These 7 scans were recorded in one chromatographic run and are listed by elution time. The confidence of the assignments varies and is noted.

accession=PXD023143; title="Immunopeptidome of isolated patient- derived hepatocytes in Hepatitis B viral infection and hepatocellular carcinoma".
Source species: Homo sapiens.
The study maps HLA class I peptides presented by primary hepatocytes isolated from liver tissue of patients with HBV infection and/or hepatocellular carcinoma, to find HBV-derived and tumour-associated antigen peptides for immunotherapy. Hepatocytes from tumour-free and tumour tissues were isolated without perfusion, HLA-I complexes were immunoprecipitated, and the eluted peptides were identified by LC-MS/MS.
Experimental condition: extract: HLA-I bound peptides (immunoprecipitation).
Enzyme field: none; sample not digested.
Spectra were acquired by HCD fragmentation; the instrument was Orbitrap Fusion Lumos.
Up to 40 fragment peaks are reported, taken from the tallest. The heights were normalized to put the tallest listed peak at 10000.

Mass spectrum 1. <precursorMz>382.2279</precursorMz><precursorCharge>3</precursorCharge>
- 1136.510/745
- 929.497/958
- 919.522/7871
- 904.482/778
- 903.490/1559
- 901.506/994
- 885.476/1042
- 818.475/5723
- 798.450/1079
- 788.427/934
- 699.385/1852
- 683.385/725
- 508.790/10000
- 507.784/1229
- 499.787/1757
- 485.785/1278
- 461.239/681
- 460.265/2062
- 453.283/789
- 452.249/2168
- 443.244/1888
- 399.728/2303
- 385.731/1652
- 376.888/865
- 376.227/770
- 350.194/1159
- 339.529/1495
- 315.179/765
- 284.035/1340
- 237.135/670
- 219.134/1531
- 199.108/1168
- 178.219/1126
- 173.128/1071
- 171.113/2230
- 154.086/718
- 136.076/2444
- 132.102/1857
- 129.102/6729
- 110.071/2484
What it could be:
- KPTSERKVSL [very likely]
Chemical formula: C49H89N15O16
Share of listed intensity explained: 49%
Ion assignments:
132.102	y1
199.108	b4-NH3²⁺
219.134	y2
339.529	y9³⁺
350.194	b6²⁺
376.227	precursor-H2O³⁺
460.265	y8²⁺
499.787	y9-H2O²⁺
508.790	y9²⁺
699.385	b6
818.475	y7
901.506	y8-H2O
919.522	y8

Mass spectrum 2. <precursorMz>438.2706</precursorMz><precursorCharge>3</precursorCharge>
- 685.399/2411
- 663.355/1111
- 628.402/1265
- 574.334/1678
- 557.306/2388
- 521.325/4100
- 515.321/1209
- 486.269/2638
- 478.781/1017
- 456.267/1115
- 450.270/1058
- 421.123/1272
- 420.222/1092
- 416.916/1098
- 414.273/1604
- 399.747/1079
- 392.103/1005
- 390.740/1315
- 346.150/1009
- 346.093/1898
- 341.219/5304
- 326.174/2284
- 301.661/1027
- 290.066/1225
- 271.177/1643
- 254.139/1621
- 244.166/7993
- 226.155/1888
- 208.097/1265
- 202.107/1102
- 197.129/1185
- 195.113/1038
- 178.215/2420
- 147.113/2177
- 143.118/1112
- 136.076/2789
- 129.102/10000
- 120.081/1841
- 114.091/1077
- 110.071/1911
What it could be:
- RISEAKLTGIPK [near certain]
Chemical formula: C58H105N17O17
Share of listed intensity explained: 46%
Ion assignments:
129.102	y1-H2O
147.113	y1
226.155	y2-H2O
244.166	y2
390.740	b7-H2O²⁺
399.747	b7²⁺
414.273	y4
450.270	b8²⁺
478.781	b9²⁺
486.269	b4
515.321	y5
557.306	b5
628.402	y6
685.399	b6

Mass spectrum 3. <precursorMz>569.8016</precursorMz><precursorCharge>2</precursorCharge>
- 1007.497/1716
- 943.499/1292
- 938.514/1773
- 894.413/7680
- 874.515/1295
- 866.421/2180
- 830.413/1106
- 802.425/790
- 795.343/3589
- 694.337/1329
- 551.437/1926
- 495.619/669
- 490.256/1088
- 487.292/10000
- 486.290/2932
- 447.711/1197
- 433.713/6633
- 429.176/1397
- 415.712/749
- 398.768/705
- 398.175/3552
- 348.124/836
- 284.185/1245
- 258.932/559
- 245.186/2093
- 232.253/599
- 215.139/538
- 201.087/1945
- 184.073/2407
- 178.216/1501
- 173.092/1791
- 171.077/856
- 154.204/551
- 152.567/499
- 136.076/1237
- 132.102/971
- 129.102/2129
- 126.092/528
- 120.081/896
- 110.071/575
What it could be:
- AEM(ox)YRQVLL [very likely]
Chemical formula: C50H83N13O15S
Share of listed intensity explained: 45%
Ion assignments:
132.102	y1
136.076	immonium Y
173.092	a2
201.087	b2
245.186	y2
348.124	b3
398.175	b6²⁺
447.711	b7²⁺
795.343	b6
830.413	b7-CH4SO
866.421	a7
874.515	y7-CH4SO
894.413	b7
938.514	y7
943.499	b8-CH4SO
1007.497	b8

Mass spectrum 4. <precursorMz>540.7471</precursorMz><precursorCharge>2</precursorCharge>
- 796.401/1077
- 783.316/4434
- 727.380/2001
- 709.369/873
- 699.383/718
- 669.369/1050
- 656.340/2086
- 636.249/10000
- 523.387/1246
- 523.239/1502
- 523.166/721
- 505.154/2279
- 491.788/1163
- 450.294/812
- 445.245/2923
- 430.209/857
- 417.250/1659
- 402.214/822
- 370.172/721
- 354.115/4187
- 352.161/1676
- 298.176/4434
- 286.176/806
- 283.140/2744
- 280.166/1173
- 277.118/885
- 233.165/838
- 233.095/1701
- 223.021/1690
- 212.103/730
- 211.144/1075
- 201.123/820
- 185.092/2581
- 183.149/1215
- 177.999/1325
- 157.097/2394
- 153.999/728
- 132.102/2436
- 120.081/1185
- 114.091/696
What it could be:
- PLSFPNLCSC [likely]
Ion assignments:
120.081	immonium F
183.149	a2
211.144	b2
280.166	b3-H2O
298.176	b3
417.250	a4
445.245	b4
636.249	y6
656.340	b6
783.316	y7

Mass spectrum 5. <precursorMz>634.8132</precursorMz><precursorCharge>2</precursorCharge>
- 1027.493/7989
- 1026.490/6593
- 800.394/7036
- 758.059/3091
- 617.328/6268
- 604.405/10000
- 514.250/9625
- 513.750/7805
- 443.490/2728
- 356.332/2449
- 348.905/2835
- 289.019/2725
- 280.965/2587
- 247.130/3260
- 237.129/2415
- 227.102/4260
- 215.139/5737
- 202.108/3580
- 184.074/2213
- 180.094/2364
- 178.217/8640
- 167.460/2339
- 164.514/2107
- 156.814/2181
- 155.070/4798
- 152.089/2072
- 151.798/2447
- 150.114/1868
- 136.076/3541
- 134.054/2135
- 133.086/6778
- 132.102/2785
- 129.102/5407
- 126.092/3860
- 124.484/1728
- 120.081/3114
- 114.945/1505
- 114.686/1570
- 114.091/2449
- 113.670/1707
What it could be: not identified

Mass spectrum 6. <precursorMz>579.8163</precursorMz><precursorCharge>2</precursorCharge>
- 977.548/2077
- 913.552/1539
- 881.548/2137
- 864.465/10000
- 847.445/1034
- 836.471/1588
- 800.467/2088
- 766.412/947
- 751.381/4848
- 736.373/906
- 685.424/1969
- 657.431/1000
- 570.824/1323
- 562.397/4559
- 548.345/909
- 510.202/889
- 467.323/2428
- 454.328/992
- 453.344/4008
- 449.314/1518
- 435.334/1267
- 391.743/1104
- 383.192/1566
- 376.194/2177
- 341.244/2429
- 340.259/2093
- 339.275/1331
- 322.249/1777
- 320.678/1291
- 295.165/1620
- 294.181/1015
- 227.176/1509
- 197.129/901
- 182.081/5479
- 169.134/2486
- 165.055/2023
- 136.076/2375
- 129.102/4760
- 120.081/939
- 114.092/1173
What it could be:
- IQFSM(ox)KLLY [toss-up]
- KPTIFYNLY [long shot]
Ion assignments, assuming the first:
120.081	immonium F
136.076	immonium Y
182.081	y1
295.165	y2
376.194	b6²⁺
510.202	QFSM(ox) internal
751.381	b6
800.467	b7-CH4SO
836.471	a7
847.445	b7-NH3
864.465	b7
913.552	b8-CH4SO
977.548	b8

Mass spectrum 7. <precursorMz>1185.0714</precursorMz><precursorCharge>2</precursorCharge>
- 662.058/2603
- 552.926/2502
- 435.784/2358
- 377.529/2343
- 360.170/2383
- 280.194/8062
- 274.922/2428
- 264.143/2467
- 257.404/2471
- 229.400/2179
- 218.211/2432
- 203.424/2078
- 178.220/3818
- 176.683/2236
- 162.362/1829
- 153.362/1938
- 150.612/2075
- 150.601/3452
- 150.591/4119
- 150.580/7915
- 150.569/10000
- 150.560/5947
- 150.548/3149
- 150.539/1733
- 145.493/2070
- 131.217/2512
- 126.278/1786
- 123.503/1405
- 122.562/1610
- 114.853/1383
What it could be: no peptide assigned